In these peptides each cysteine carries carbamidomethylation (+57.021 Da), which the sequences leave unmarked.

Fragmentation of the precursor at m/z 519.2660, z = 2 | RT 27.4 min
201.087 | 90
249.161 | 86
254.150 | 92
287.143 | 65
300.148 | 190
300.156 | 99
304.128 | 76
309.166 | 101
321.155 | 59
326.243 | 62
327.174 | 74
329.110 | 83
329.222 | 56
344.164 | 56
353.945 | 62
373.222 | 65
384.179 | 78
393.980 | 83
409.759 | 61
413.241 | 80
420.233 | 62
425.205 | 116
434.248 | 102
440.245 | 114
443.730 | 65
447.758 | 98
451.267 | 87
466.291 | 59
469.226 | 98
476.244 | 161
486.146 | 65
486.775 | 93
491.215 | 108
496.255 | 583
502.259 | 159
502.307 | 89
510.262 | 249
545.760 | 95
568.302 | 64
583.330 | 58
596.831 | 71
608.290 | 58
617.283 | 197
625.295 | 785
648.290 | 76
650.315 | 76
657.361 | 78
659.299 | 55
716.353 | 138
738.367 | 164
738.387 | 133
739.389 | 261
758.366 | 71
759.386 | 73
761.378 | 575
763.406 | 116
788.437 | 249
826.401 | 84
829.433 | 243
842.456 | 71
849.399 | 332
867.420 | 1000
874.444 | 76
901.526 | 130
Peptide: GIELEASYR
Conf.: near certain
Chemical formula: C45H72N12O16; Theoretical neutral mass: 1036.5189 Da; Precursor mass error: -1.4 ppm; Intensity explained: 34%; Cleavages seen: 4 of 8; Precursor neutral mass: 1036.517 Da
Annotated peaks: {"300.156": "b3", "321.155": "y2-NH3", "413.241": "b4", "425.205": "y7-H2O^2+", "496.255": "y4", "510.262": "prec-H2O^2+", "625.295": "y5", "738.387": "y6", "867.420": "y7"}

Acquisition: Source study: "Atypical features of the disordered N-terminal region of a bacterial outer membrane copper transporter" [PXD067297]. The sample material stems from Caulobacter vibrioides NA1000. Recorded for this sample: strain: NA1000; medium: PYE. Digested with trypsin. Spectra from timsTOF Pro.